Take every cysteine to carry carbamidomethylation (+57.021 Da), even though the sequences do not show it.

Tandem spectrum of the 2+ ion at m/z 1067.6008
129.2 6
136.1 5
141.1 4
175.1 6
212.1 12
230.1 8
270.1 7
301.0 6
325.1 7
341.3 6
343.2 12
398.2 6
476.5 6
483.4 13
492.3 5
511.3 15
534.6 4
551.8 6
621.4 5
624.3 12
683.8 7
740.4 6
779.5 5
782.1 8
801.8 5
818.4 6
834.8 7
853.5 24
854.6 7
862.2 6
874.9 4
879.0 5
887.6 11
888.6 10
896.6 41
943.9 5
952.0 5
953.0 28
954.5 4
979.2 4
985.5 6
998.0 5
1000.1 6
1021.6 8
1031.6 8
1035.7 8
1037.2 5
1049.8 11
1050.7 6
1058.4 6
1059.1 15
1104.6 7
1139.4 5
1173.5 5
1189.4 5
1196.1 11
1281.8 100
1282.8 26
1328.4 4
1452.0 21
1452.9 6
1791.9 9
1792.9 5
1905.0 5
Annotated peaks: 136.1 is Imm-Y, 175.1 is y1, 212.1 is b2-H2O, 230.1 is b2, 325.1 is b3-H2O, 343.2 is b3, 511.3 is y9++, 534.6 is y4, 740.4 is b7, 782.1 is y14-H2O++, 853.5 is b8, 854.6 is b8 iso1, 887.6 is y16-H2O++, 896.6 is y16++, 953.0 is y17++, 1021.6 is y9, 1281.8 is y11, 1282.8 is y11 iso1, 1452.0 is y13, 1452.9 is y13 iso1, 1791.9 is y16, 1792.9 is y16 iso1, 1905.0 is y17
Top candidate: TKLPNEGLPYTSTVVFLVR, 99%
Calculated monoisotopic mass: 2133.1834 Da
Matched intensity: 58%
Backbone bonds with an ion: 8 of 18
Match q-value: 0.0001

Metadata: The material is from Methylorubrum extorquens PA1. Recorded for this sample: strain: PA1; material: bacterial cells; setting: in planta (Arabidopsis thaliana phyllosphere). The enzyme used for digestion was trypsin. Instrument: Orbitrap Fusion, HCD. Fragment masses are of low resolution, good to about 0.5 m/z.